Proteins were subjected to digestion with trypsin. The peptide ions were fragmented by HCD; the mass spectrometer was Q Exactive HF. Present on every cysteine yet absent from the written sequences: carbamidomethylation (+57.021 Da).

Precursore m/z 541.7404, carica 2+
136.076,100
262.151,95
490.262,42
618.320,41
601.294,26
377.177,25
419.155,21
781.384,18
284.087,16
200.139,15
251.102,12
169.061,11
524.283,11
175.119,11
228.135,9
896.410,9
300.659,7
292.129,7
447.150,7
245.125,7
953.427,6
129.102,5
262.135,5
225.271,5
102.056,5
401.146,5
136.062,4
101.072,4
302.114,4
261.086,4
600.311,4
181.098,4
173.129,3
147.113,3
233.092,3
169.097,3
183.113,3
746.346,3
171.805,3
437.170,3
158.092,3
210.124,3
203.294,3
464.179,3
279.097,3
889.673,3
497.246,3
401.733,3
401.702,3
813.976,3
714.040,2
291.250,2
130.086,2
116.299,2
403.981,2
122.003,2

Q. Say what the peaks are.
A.
- 175.119: y1+ +R
- 262.151: y2+ +S
- 377.177: y3+ +D
- 490.262: y4+ +L
- 618.320: y5+ +Q
- 781.384: y6+ +Y
- 896.410: y7+ +D
- 953.427: y8+ +G
- 158.092: y1-NH3+
- 245.125: y2-NH3+
- 600.311: y5-H2O+
- 601.294: y5-NH3+
- 300.659: y5-H2O++
- 169.061: b2-H2O+
- 284.087: b3-H2O+
- 447.150: b4-H2O+
- 102.056: a1+
- 251.102: int(DY-CO)
- 279.097: int(DY)
- 292.129: int(YQ)
- 464.179: int(GDYQ)
- 101.072: Q immonium
- 136.076: Y immonium

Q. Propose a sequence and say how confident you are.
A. EGDYQLDSR (high)